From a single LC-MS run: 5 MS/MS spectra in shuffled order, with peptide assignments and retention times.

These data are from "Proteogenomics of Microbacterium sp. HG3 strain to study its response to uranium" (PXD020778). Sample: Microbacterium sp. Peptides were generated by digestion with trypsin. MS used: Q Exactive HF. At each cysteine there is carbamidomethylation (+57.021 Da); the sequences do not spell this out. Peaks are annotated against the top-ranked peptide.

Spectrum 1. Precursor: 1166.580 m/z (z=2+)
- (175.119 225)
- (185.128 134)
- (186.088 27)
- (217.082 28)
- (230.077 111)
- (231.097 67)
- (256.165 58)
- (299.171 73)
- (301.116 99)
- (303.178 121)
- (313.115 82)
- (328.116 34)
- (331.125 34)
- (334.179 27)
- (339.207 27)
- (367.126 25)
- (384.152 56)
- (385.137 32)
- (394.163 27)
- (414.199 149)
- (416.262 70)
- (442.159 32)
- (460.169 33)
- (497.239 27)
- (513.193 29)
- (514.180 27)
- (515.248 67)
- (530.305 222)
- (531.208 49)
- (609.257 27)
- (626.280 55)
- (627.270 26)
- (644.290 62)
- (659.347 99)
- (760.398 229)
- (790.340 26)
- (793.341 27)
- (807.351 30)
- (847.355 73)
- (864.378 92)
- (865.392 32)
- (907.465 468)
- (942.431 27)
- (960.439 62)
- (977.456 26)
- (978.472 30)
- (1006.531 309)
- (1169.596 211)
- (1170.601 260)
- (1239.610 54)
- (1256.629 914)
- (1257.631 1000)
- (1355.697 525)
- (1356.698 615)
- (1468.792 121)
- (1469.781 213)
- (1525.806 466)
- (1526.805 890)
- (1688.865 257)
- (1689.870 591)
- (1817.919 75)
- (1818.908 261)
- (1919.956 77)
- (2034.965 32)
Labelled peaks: {"175.119": "y1 +R", "303.178": "y2 +Q", "416.262": "y3 +L", "530.305": "y4 +N", "659.347": "y5 +E", "760.398": "y6 +T", "907.465": "y7 +F", "1006.531": "y8 +V", "1169.596": "y9 +Y", "1256.629": "y10 +S", "1355.697": "y11 +V", "1468.792": "y12 +L", "1525.806": "y13 +G", "1688.865": "y14 +Y", "1817.919": "y15 +E", "185.128": "b2 +LA", "299.171": "b3 +N", "414.199": "b4 +D", "515.248": "b5 +T", "644.290": "b6 +E", "807.351": "b7 +Y", "864.378": "b8 +G", "977.456": "b9 +L", "1239.610": "y10-NH3", "497.239": "b5-H2O", "626.280": "b6-H2O", "847.355": "b8-NH3", "960.439": "b9-NH3", "186.088": "int(AN)", "217.082": "int(DT)", "230.077": "int(ND)", "231.097": "int(TE)", "301.116": "int(AND)", "313.115": "int(NDT-H2O)", "331.125": "int(NDT)", "334.179": "int(YGL)", "394.163": "int(TEY)", "460.169": "int(NDTE)", "1170.601": "y9 M+1", "1257.631": "y10 M+1", "1356.698": "y11 M+1"}
Top candidate: LANDTEYGLVSYVFTENLQR
Conf.: 99%
Eluted at 105.7 min

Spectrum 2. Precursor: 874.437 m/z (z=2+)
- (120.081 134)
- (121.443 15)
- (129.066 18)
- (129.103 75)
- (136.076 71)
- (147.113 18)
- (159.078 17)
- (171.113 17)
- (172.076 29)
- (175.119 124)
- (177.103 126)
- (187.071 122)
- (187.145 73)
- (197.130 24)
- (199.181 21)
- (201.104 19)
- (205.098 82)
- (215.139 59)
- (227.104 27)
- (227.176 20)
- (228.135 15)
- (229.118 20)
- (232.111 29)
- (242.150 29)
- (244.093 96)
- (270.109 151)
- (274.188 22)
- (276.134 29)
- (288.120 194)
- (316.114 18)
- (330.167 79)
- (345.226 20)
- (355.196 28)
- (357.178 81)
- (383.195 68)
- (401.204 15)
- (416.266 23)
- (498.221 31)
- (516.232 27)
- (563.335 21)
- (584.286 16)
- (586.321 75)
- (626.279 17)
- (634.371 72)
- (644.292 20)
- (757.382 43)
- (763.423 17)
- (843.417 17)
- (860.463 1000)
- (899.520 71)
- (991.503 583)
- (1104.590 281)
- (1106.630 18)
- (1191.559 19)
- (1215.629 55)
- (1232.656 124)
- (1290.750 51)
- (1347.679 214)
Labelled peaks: {"175.119": "y1 +R", "274.188": "y2 +V", "345.226": "y3 +A", "416.266": "y4 +A", "563.335": "y5 +F", "634.371": "y6 +A", "763.423": "y7 +E", "860.463": "y8 +P", "991.503": "y9 +M", "1104.590": "y10 +L", "1232.656": "y11 +Q", "1347.679": "y12 +D", "187.071": "b2 +GE", "288.120": "b3 +T", "401.204": "b4 +L", "516.232": "b5 +D", "644.292": "b6 +Q", "757.382": "b7 +L", "1215.629": "y11-NH3", "270.109": "b3-H2O", "383.195": "b4-H2O", "498.221": "b5-H2O", "626.279": "b6-H2O", "159.078": "a2", "171.113": "int(AV)", "187.145": "int(TL-CO)", "197.130": "int(TL-H2O)", "215.139": "int(TL)", "227.104": "int(PE)", "229.118": "int(LD)", "242.150": "int(QL)", "244.093": "int(DQ)", "330.167": "int(TLD)", "357.178": "int(LDQ)", "120.081": "imm F"}
Top candidate: GETLDQLMPEAFAAVR
Conf.: 99%
Eluted at 98.6 min

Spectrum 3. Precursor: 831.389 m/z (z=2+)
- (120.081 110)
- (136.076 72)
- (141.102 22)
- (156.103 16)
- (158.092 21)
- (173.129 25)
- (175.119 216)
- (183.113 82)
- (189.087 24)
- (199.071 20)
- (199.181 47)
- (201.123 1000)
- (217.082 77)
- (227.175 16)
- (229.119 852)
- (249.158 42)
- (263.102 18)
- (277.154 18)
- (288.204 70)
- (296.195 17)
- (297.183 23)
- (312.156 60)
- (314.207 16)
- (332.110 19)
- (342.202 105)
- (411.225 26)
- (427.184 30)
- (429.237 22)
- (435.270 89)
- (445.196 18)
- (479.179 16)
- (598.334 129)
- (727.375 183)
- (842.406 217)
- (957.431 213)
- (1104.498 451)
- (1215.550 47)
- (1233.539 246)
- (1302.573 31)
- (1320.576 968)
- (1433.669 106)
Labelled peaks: {"175.119": "y1 +R", "288.204": "y2 +L", "435.270": "y3 +F", "598.334": "y4 +Y", "727.375": "y5 +E", "842.406": "y6 +D", "957.431": "y7 +D", "1104.498": "y8 +F", "1233.539": "y9 +E", "1320.576": "y10 +S", "1433.669": "y11 +I", "229.119": "b2 +DL", "342.202": "b3 +I", "429.237": "b4 +S", "158.092": "y1-NH3", "1215.550": "y9-H2O", "1302.573": "y10-H2O", "411.225": "b4-H2O", "201.123": "a2", "314.207": "a3", "189.087": "int(SE-CO)", "199.071": "int(SE-H2O)", "199.181": "int(LI-CO)", "217.082": "int(SE)", "227.175": "int(LI)", "263.102": "int(FD)", "479.179": "int(SEFD)", "120.081": "imm F", "136.076": "imm Y"}
Top candidate: DLISEFDDEYFLR
Conf.: 99%
Eluted at 118.6 min

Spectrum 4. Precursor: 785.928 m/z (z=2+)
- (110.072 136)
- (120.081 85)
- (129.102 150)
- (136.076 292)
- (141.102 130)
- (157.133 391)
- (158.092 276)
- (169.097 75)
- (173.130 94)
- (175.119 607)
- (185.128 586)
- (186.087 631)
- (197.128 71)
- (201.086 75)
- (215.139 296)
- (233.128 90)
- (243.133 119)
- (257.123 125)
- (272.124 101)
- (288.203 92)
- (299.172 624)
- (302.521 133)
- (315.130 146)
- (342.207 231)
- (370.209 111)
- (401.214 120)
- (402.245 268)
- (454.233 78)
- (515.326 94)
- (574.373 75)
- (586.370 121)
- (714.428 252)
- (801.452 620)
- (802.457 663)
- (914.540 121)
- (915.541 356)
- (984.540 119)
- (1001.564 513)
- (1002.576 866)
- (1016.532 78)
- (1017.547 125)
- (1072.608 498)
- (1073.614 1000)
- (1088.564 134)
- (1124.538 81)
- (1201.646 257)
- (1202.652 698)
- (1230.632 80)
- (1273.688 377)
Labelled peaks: {"175.119": "y1 +R", "288.203": "y2 +L", "402.245": "y3 +N", "515.326": "y4 +L", "586.370": "y5 +A", "714.428": "y6 +Q", "801.452": "y7 +S", "914.540": "y8 +L", "1001.564": "y9 +S", "1072.608": "y10 +A", "1201.646": "y11 +E", "185.128": "b2 +LA", "299.172": "b3 +N", "370.209": "b4 +A", "158.092": "y1-NH3", "984.540": "y9-NH3", "157.133": "a2", "186.087": "int(AN)", "201.086": "int(AE)", "257.123": "int(ANA)", "272.124": "int(AEA)", "315.130": "int(NAE)"}
Top candidate: LANAEASLSQALNLR
Conf.: 99%
Eluted at 74.9 min

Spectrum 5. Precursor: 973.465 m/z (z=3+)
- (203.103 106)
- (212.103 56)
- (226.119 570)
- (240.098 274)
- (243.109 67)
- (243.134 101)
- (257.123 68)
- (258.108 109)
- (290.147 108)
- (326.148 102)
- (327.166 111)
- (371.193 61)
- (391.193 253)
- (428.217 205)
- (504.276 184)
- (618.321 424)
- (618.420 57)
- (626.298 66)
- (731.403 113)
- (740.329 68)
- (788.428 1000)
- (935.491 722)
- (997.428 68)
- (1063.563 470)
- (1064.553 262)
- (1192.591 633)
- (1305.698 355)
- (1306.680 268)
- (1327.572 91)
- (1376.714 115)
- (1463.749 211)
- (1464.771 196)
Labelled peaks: {"290.147": "y2 +DR", "391.193": "y3 +T", "504.276": "y4 +L", "618.321": "y5 +N", "731.403": "y6 +I", "788.428": "y7 +G", "935.491": "y8 +F", "1063.563": "y9 +Q", "1192.591": "y10 +E", "1305.698": "y11 +L", "1376.714": "y12 +A", "1463.749": "y13 +S", "203.103": "b2 +TT", "428.217": "b4 +PQ", "1327.572": "b12", "226.119": "int(PQ)", "240.098": "int(QE-H2O)", "243.109": "int(NQ)", "243.134": "int(LE)", "257.123": "int(QQ)", "258.108": "int(QE)", "327.166": "int(TPQ)", "371.193": "int(LEQ)"}
Top candidate: TTPQTGNQNQEQQSALEQFGINLTDR
Conf.: 99%
Eluted at 82.8 min